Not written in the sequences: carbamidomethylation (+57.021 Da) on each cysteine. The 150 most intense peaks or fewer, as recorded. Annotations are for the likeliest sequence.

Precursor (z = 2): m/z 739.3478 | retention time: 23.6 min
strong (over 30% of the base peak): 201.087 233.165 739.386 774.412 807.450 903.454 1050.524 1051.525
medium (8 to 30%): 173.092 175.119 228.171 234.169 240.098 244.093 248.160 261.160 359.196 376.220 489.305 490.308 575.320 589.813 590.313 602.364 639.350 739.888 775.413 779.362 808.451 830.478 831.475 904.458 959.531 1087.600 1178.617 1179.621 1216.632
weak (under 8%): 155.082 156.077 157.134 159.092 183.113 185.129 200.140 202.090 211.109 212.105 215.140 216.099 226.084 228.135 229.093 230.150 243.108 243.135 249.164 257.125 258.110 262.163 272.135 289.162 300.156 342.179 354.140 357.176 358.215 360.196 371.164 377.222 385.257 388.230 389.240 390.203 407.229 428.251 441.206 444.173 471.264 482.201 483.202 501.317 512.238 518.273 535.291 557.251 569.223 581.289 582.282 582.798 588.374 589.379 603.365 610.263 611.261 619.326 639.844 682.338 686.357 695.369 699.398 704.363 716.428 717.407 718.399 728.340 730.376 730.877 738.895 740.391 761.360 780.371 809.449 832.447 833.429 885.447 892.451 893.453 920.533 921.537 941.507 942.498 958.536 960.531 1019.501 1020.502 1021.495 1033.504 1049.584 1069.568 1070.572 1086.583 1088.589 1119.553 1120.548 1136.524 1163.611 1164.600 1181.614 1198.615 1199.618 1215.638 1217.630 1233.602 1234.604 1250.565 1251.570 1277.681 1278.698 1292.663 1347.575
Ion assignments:
y3+ +LEK 389.240
y5+ +TE 619.326
y6+ +C 779.362
y7+ +I 892.451
y8+ +E 1021.495
y9+ +D 1136.524
y10+ +N 1250.565
b2+ +IN 228.135
b3+ +N 342.179
y6-H2O+ 761.360
y11-NH3+ 1347.575
b2-NH3+ 211.109
b5-NH3+ 569.223
a2+ 200.140
y6+ isotope 780.371
y7+ isotope 893.453
y10+ isotope 1251.570
Proposed sequence: INNDEICTELEK (confidence 0.90)
Monoisotopic mass: 1476.6766 Da; Precursor error: +3.0 ppm; Bonds covered: 7 of 11; Order taken from the database: I1-N2, T8-E9, L10-K12
Probably co-isolated: AEVKFEGDTLVNR, 2+, precursor 739.39. Ions: y1+ 175.119, b2+ 201.087, y2+ 289.162, b3+ 300.156, y3+ 388.230, b4+ 428.251, y4+ 501.317, b5+ 575.320, y5+ 602.364, b6+ 704.363, y7+ 774.412, y8+ 903.454, y9+ 1050.524, y10+ 1178.617

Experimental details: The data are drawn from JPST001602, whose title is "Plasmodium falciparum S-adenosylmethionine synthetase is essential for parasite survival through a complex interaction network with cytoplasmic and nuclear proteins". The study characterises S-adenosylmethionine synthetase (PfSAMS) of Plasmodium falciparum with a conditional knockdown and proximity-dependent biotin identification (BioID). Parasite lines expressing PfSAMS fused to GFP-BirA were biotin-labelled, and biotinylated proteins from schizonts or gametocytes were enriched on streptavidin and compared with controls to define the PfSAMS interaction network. Recorded for this sample: organism: Plasmodium falciparum; strain: NF54; extract: streptavidin pull-down of biotinylated proteins; method: nanoLC-MS/MS Orbitrap Exploris 480 DDA positive mode. Protein cleavage by trypsin. MS/MS fragmentation: HCD.